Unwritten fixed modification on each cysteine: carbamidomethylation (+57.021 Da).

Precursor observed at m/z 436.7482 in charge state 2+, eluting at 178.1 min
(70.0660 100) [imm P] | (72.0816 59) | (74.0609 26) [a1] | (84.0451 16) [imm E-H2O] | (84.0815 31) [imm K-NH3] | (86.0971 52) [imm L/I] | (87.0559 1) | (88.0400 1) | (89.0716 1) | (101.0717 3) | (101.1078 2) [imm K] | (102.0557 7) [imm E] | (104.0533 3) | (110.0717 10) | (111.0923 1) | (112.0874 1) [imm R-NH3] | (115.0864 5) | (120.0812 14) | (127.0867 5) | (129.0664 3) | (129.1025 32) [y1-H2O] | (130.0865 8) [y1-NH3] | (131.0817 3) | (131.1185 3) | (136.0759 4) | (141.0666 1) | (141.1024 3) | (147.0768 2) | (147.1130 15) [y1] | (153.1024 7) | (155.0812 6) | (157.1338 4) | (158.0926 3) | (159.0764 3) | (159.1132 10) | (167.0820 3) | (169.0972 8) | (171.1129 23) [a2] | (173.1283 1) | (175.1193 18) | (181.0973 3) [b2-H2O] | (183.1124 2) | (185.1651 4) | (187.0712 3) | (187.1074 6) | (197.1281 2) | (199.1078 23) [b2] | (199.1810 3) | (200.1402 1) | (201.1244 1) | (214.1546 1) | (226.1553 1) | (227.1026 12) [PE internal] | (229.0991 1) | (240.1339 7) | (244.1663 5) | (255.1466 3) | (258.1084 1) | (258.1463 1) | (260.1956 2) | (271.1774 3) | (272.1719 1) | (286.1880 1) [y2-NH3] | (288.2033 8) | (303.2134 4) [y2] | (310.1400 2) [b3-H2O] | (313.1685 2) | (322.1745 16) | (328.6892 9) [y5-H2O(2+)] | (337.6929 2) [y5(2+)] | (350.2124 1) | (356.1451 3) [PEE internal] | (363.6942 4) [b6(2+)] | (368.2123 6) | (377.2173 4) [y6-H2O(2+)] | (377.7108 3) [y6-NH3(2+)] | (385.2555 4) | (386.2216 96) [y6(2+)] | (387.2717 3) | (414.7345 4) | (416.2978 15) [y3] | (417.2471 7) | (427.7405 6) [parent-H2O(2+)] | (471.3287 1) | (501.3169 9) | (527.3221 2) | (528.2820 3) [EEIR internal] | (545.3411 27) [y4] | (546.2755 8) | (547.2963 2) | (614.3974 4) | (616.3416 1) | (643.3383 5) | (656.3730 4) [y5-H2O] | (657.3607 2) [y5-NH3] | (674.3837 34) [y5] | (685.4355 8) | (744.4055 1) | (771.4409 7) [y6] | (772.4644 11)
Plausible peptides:
* TPEEIRK	95%
Molecular formula: C37H65N11O13 | Calculated mass: 871.4763 Da | Error: +6.3 ppm | Intensity explained: 63% | Bonds covered: 6 of 6 | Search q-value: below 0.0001 | Measured neutral mass: 871.482 Da
Probably mixed in: VSALNVLR [z=2] - 175.12 [y1] | 187.11 [b2] | 258.15 [b3] | 288.20 [y2] | 387.27 [y3] | 501.32 [y4] | 614.40 [y5] | 685.44 [y6] | 772.46 [y7]

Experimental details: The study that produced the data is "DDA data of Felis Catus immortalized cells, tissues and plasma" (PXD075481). The sample was sourced from Felis catus. Conditions of this sample: material: brain tissue; health: healthy. Digestion protease: trypsin. How were the spectra acquired? On Q Exactive HF, using HCD.